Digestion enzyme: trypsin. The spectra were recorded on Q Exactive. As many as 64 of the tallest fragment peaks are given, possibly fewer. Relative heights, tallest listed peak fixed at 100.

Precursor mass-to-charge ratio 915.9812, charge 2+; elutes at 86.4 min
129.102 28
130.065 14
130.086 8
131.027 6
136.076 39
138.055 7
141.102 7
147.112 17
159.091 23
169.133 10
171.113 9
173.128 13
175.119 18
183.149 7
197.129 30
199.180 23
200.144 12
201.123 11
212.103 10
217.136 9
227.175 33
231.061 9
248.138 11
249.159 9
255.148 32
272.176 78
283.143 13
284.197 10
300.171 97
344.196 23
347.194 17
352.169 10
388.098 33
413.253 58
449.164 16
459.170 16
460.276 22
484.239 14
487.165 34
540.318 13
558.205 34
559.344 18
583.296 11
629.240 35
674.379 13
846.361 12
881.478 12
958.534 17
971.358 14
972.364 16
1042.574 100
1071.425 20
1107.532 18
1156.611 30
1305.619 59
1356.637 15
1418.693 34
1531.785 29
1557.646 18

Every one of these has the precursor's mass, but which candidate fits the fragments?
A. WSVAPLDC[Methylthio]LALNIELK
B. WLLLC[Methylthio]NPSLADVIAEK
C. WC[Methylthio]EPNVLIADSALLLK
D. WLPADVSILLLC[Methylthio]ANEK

Best fit: B
Per candidate, the matched b and y ions number 1 for A, 12 for B, 1 for C and 4 for D.

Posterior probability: 0.99
Labelled peaks:
| m/z | ion |
|---|---|
| 129.102 | y1-H2O |
| 130.086 | y1-NH3 |
| 147.112 | y1 |
| 159.091 | immonium W |
| 173.128 | internal-SL-CO |
| 199.180 | internal-LL-CO |
| 201.123 | internal-SL |
| 212.103 | internal-NP |
| 227.175 | internal-LL |
| 272.176 | a2 |
| 284.197 | internal-VIA |
| 300.171 | b2 |
| 347.194 | y3 |
| 413.253 | b3 |
| 460.276 | y4 |
| 484.239 | internal-PSLAD |
| 559.344 | y5 |
| 674.379 | y6 |
| 1042.574 | y10 |
| 1156.611 | y11 |
| 1305.619 | y12 |
| 1418.693 | y13 |
| 1531.785 | y14 |